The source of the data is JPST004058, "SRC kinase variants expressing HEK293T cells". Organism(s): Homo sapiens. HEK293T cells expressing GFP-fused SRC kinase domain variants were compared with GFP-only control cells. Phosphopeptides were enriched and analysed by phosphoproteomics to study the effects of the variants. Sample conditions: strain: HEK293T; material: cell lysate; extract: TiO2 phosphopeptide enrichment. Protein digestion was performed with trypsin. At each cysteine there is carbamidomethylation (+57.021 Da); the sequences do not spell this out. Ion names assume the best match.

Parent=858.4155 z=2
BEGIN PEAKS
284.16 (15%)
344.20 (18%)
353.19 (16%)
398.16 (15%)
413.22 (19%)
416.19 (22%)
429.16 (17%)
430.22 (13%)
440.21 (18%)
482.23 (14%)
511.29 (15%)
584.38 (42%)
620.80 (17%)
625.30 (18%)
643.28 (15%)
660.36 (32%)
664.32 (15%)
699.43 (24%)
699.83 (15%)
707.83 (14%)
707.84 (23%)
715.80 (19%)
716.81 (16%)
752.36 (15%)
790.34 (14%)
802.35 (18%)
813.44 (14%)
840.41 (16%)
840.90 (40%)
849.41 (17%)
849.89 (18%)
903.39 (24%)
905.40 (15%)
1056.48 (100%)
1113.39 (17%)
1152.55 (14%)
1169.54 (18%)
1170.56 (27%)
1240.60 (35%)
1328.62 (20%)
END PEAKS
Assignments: 584.38 = y5, 813.44 = y7 +DN, 1056.48 = y8 +Y(ph), 1240.60 = y10 +AI, 620.80 = y10²⁺, 664.32 = y11²⁺ +S, 707.84 = y12²⁺ +S, 660.36 = b7, 903.39 = b8 +Y(ph), 1152.55 = y9-NH3, 284.16 = b3-H2O, 849.41 = precursor-H2O²⁺, 849.89 = precursor-NH3²⁺
Assignment: ITSSSAIY(ph)DNPNLIK
Match confidence: 99%
Mods: phosphorylation on Y8 | Monoisotopic mass: 1714.8179 Da | Explained intensity: 43% | Bonds covered: 6 of 14 | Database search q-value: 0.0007 | Organism: Homo sapiens | Measured neutral mass: 1714.816 Da | Order not fixed by the main ion series: I1-S3, A6-I7, D9-N10, P11-K15